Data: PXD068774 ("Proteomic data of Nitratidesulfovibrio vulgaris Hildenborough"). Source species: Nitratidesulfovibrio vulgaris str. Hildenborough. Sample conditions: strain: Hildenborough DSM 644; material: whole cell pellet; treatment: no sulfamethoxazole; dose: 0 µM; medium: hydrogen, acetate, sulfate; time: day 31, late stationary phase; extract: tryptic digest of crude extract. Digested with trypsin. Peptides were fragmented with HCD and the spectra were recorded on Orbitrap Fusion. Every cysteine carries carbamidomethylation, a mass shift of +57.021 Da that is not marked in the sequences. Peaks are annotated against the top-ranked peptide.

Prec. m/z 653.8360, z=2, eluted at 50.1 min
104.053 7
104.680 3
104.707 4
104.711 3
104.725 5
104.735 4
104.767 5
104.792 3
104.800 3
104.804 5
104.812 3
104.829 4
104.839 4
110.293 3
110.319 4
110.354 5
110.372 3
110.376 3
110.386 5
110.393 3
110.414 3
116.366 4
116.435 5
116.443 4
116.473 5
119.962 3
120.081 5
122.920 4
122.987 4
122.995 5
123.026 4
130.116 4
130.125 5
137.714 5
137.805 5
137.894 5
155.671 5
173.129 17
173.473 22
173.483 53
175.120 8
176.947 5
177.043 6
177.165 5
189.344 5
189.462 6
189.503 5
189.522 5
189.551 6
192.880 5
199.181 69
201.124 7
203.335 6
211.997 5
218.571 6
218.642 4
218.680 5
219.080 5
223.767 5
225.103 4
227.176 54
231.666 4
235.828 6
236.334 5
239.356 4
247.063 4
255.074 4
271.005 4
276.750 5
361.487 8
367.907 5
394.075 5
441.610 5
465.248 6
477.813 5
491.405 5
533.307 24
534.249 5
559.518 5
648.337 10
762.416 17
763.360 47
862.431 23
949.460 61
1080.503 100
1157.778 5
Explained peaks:
175.12  y1 +R
533.31  y5
648.34  y6 +D
763.36  y7 +D
862.43  y8 +V
949.46  y9 +S
1080.50  y10 +M
227.18  b2 +LI
199.18  a2
173.13  internal SI-CO
201.12  internal SI
219.08  internal MS
104.05  immonium M
Putative IDs: {"LIMSVDDSASIR": "near certain"}
Monoisotopic mass: 1305.6599 Da | Precursor mass error: -1.8 ppm | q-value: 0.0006 | From protein: Chemotaxis protein CheY (cheY-1, Q72BP1) | Precursor neutral mass: 1305.657 Da